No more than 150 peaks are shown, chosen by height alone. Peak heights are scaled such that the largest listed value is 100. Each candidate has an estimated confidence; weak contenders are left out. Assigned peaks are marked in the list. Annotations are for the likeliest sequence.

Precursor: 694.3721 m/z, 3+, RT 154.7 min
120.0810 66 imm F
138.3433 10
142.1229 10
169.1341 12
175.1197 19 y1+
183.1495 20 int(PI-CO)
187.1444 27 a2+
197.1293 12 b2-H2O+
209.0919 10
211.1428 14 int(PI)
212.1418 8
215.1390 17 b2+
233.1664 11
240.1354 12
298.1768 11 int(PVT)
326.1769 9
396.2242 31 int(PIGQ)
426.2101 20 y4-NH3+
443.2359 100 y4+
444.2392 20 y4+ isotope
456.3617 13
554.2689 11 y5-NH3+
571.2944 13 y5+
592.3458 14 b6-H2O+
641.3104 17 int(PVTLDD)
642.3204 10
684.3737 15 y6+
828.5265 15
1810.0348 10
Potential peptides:
* ITPIGQPVTLDDFLQPGNR	0.90
Molecular formula: C93H149N25O29 | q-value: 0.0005 | From protein: Fructose-1,6-bisphosphatase class 1 (fbp, B4F298) | Residues: 136-154 | Protein's organism: Proteus mirabilis | Residues the ladder does not order: I1-T2, P3-F13, P16-N18

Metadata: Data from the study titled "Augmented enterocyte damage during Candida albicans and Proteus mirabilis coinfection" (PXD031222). Organisms in this study: Candida albicans and Proteus mirabilis HI4320. Experimental condition: strain: HI4320; medium: KBM cell culture medium; treatment: none (unconditioned medium); time: 5 h. Digestion was done with trypsin. The experiment used Q Exactive HF as its mass spectrometer.